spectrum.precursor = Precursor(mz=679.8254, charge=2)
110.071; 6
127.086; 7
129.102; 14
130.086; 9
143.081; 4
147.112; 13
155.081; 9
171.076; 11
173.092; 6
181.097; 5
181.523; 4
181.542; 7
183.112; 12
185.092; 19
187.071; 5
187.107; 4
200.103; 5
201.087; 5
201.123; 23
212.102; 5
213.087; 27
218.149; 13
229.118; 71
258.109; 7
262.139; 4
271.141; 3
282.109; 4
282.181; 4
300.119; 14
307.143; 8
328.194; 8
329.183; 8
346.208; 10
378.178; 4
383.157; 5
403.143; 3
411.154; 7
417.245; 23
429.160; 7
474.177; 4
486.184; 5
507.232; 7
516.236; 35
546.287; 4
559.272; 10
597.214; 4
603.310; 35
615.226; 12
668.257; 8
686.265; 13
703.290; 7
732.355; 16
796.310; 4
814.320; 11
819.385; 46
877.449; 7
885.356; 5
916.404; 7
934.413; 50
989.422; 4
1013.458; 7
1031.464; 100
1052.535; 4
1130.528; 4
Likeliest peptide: LDVPDSEGEAQAK
Estimated confidence: firm
PTMs: none
Share of listed intensity explained: 75%
Protein: 3-hydroxyacyl-CoA dehydrogenase type-2 (Hsd17b10, A2AFQ2)
Organism: Mus musculus
Residues the ladder does not order: L1-D2
Peak identities:
m/z 147.11: y1
m/z 218.15: y2
m/z 346.21: y3
m/z 417.25: y4
m/z 546.29: y5
m/z 603.31: y6
m/z 732.36: y7
m/z 819.39: y8
m/z 934.41: y9
m/z 1031.46: y10
m/z 516.24: y10²⁺
m/z 1130.53: y11
m/z 229.12: b2
m/z 129.10: y1-H2O
m/z 130.09: y1-NH3
m/z 329.18: y3-NH3
m/z 916.40: y9-H2O
m/z 507.23: y10-H2O²⁺
m/z 201.12: a2
m/z 173.09: int EA-CO
m/z 185.09: int PD-CO
m/z 187.07: int EG
m/z 200.10: int AQ
m/z 201.09: int EA
m/z 213.09: int PD
m/z 258.11: int GEA
m/z 271.14: int AQA
m/z 282.11: int PDS-H2O
m/z 300.12: int PDS
m/z 403.14: int SEGE
m/z 429.16: int PDSE
m/z 486.18: int PDSEG
m/z 615.23: int PDSEGE

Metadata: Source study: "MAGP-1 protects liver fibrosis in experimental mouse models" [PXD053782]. The sample derives from Mus musculus. Recorded for this sample: material: liver extracellular matrix scaffold; genotype: wild type (Mfap2+/+ littermate); treatment: carbon tetrachloride (CCl4) injection; time: 8 weeks of CCl4; extract: decellularized insoluble matrix, in-solution digest. Proteolysis: trypsin. MS/MS on LTQ Orbitrap Elite, fragmentation by HCD.